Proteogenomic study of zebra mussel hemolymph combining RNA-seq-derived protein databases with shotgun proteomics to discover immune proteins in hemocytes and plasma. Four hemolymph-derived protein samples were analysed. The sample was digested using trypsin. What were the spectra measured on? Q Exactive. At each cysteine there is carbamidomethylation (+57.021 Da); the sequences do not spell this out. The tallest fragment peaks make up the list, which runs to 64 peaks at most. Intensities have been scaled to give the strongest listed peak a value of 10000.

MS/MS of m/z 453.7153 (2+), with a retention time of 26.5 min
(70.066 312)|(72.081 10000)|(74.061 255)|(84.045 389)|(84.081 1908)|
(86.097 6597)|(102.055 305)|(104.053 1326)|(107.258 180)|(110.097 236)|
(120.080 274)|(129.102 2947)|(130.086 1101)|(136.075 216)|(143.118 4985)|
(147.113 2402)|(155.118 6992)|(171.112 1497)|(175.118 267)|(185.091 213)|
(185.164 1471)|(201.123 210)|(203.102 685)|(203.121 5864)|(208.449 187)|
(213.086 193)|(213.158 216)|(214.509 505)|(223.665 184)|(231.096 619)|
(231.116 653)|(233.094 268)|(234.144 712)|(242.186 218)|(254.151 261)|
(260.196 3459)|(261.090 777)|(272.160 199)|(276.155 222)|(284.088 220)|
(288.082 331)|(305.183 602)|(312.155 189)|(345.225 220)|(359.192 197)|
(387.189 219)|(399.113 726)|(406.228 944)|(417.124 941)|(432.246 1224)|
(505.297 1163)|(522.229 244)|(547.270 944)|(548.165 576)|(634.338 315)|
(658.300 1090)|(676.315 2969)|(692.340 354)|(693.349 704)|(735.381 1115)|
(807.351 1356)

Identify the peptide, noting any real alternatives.
VMEDGDLK
How sure: 99%
Other contenders: none close

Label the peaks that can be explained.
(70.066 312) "?"|(72.081 10000) "imm. V"|(74.061 255) "?"|(84.045 389) "imm. E-H2O"|(84.081 1908) "imm. K-NH3"|
(86.097 6597) "imm. L/I"|(102.055 305) "imm. E"|(104.053 1326) "imm. M"|(107.258 180) "?"|(110.097 236) "?"|
(120.080 274) "?"|(129.102 2947) "y1-H2O"|(130.086 1101) "y1-NH3"|(136.075 216) "?"|(143.118 4985) "?"|
(147.113 2402) "y1"|(155.118 6992) "?"|(171.112 1497) "?"|(175.118 267) "?"|(185.091 213) "?"|
(185.164 1471) "?"|(201.123 210) "?"|(203.102 685) "?"|(203.121 5864) "a2"|(208.449 187) "?"|
(213.086 193) "?"|(213.158 216) "?"|(214.509 505) "?"|(223.665 184) "?"|(231.096 619) "?"|
(231.116 653) "b2"|(233.094 268) "internal-ME-CO"|(234.144 712) "?"|(242.186 218) "y2-H2O"|(254.151 261) "?"|
(260.196 3459) "y2"|(261.090 777) "internal-ME"|(272.160 199) "?"|(276.155 222) "?"|(284.088 220) "?"|
(288.082 331) "internal-DGD"|(305.183 602) "?"|(312.155 189) "?"|(345.225 220) "?"|(359.192 197) "?"|
(387.189 219) "?"|(399.113 726) "?"|(406.228 944) "?"|(417.124 941) "internal-EDGD"|(432.246 1224) "y4"|
(505.297 1163) "?"|(522.229 244) "?"|(547.270 944) "y5"|(548.165 576) "?"|(634.338 315) "?"|
(658.300 1090) "y6-H2O"|(676.315 2969) "y6"|(692.340 354) "?"|(693.349 704) "?"|(735.381 1115) "?"|
(807.351 1356) "y7"
Further peaks fit a co-eluting peptide: GLTEVTASK, 2+, precursor 453.25. Ions: b2 171.112, y2 234.144, b3 272.160, y3 305.183, y4 406.228, y5 505.297, y6 634.338